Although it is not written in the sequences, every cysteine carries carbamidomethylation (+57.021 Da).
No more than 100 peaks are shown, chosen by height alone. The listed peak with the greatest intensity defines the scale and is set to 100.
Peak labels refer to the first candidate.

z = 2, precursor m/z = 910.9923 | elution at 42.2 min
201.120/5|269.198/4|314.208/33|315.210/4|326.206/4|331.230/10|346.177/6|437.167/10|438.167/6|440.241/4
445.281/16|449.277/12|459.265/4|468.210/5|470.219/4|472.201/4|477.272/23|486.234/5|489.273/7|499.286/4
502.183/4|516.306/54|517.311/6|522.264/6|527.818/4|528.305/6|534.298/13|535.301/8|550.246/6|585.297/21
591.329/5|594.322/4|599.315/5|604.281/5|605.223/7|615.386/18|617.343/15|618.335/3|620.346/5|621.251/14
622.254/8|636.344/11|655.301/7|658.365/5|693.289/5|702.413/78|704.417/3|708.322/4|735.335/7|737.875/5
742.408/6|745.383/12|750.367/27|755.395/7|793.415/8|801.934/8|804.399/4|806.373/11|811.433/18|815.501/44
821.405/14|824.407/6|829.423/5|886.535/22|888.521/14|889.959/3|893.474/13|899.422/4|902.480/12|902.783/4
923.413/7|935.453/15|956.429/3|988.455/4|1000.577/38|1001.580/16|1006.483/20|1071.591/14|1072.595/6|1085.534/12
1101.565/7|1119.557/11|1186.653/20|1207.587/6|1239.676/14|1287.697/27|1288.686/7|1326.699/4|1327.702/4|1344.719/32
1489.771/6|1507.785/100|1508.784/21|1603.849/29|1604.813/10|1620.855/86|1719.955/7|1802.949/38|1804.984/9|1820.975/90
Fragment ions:
331.230	y3 +ALK
445.281	y4 +N
516.306	y5 +A
615.386	y6 +V
702.413	y7 +S
815.501	y8 +I
886.535	y9 +A
1000.577	y10 +N
1186.653	y12 +DA
1287.697	y13 +T
1344.719	y14 +G
1507.785	y15 +Y
1620.855	y16 +I
1719.955	y17 +V
201.120	b2 +TV
314.208	b3 +I
477.272	b4 +Y
534.298	b5 +G
750.367	b7 +TD
821.405	b8 +A
935.453	b9 +N
1006.483	b10 +A
1119.557	b11 +I
499.286	y5-NH3
1326.699	y14-H2O
1489.771	y15-H2O
745.383	y15-H2O++
1603.849	y16-NH3
801.934	y16-H2O++
459.265	b4-H2O
988.455	b10-H2O
1101.565	b11-H2O
449.277	a4
793.415	a8
902.480	precursor-NH3++
1820.975	precursor
437.167	YGTD internal
315.210	b3 iso1
438.167	YGTD internal iso1
517.311	y5 iso1
535.301	b5 iso1
1001.580	y10 iso1
1327.702	y14-H2O iso1
1508.784	y15 iso1
ID: TVIYGTDANAISVANALK
Probability correct: 99%
Modified residues: none | Molecular formula: C80H133N21O27 | Calculated monoisotopic mass: 1819.9680 Da | Intensity explained: 70% | Neutral mass: 1819.970 Da | Residues the ladder does not order: A16-K18

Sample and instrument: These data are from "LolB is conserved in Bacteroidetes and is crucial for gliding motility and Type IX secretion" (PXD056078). The sample is from Flavobacterium johnsoniae. Protein cleavage by trypsin. The instrument in this experiment was timsTOF Pro.